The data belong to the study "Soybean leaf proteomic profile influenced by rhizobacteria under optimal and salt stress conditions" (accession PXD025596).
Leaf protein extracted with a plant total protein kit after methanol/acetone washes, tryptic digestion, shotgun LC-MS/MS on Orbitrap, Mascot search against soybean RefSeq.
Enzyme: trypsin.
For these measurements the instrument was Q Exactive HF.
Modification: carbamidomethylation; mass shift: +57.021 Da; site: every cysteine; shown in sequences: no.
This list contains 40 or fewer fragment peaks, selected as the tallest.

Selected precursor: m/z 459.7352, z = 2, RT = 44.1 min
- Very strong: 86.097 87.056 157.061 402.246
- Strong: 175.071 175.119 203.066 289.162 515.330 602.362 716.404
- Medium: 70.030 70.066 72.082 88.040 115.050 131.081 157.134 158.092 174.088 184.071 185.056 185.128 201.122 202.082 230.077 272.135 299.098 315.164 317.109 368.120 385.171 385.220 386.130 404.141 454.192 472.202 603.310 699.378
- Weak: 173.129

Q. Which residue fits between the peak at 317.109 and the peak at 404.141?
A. A gap of 87.032 fits serine (S), residue mass 87.032.

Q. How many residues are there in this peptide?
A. The peptide has 8 residues.

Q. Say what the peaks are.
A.
| m/z | ion |
|---|---|
| 175.119 | y1 +R |
| 289.162 | y2 +N |
| 402.246 | y3 +I |
| 515.330 | y4 +I |
| 602.362 | y5 +S |
| 716.404 | y6 +N |
| 203.066 | b2 +SD |
| 317.109 | b3 +N |
| 404.141 | b4 +S |
| 158.092 | y1-NH3 |
| 272.135 | y2-NH3 |
| 385.220 | y3-NH3 |
| 699.378 | y6-NH3 |
| 185.056 | b2-H2O |
| 299.098 | b3-H2O |
| 386.130 | b4-H2O |
| 175.071 | a2 |
| 173.129 | int(SI-CO) |
| 174.088 | int(NS-CO) |
| 184.071 | int(NS-H2O) |
| 201.122 | int(SI) |
| 202.082 | int(NS) |
| 230.077 | int(DN) |
| 315.164 | int(NSI) |
| 86.097 | immonium L/I |
| 87.056 | immonium N |
| 88.040 | immonium D |

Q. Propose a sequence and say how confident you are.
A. SDNSIINR (almost certain, 99%)

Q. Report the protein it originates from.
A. Glutamine synthetase (LOC100780873, I1MFC4), residues 56 to 63 (other genes whose proteins hold it: 2).

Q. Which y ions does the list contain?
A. y1, y2, y3, y4, y5 and y6.